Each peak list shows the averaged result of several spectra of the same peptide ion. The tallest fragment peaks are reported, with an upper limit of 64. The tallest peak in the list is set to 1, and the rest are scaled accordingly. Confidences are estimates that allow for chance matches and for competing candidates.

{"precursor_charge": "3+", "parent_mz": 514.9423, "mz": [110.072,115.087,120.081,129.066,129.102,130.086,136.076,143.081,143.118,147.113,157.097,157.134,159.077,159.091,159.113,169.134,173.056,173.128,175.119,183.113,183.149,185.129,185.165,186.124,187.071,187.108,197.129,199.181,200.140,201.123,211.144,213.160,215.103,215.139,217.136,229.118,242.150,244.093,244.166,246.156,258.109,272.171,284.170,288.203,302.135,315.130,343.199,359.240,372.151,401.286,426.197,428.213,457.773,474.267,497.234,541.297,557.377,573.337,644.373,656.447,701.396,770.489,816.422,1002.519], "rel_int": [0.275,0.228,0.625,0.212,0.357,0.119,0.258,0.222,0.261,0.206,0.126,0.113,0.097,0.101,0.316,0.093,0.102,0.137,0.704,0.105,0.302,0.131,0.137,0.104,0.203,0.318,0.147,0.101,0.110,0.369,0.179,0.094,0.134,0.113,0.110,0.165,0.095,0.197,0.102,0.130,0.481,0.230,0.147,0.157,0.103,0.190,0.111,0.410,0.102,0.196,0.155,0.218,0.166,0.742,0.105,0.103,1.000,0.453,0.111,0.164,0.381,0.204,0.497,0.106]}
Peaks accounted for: [(175.12, "y1 +R"), (246.16, "y2 +A"), (359.24, "y3 +I"), (474.27, "y4 +D"), (573.34, "y5 +V"), (644.37, "y6 +A"), (701.40, "y7 +G"), (816.42, "y8 +D"), (1002.52, "y10 +SV"), (143.08, "b2 +AA"), (258.11, "b3 +D"), (428.21, "b5 +IG"), (541.30, "b6 +I"), (115.09, "a2"), (244.09, "internal DGA"), (302.14, "internal SVD")]
Assignment: AADIGISVDGAVDIAR (near certain)
Calculated mass: 1541.8049 Da; Bond coverage: 12 of 15; Source protein: Magnesium-transporting ATPase, P-type 1 (mgtA, P0ABB8); Species: Escherichia coli

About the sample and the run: The sample comes from Escherichia coli. Fragmentation technique: HCD.